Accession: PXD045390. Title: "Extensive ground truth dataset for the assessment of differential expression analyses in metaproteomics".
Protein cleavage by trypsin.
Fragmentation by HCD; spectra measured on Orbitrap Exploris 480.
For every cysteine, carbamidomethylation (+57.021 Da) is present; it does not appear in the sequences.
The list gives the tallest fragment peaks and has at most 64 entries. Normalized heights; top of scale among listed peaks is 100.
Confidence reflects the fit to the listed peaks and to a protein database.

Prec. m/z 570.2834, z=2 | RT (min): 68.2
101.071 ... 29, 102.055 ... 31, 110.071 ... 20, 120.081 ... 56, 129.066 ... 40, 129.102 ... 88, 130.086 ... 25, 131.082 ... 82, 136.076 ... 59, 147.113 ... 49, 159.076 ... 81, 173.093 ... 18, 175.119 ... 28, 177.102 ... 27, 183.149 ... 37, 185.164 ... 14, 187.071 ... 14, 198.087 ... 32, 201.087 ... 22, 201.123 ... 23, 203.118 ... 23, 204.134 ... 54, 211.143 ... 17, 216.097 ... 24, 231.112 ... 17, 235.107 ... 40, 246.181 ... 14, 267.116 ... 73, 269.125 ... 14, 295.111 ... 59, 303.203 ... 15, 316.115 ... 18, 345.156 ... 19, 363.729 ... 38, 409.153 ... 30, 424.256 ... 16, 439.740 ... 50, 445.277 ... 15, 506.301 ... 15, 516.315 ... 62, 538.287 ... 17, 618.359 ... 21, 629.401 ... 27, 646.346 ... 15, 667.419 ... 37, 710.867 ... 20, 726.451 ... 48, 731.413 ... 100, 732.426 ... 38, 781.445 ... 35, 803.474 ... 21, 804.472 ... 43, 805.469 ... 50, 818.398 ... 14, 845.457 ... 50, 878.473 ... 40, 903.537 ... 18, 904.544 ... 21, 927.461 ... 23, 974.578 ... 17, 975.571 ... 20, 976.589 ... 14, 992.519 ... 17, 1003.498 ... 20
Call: M[Oxidation]FNPQM[Oxidation]IVK - 99%
Molecular formula: C50H82N12O14S2
Precursor error: +0.7 ppm
Cleavages seen: 6 of 8
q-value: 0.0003
Stretches of unproven order: P4-Q5, M6-I7
Marked peaks: 101.071: imm(Q) | 120.081: imm(F) | 129.102: y1-18 | 130.086: y1-17 | 147.113: y1 | 231.112: b2-64 | 246.181: y2 | 267.116: a2 | 295.111: b2 | 345.156: b3-64 | 409.153: b3 | 506.301: y4 | 538.287: prec-64^2+ | 731.413: y6 | 845.457: y7 | 992.519: y8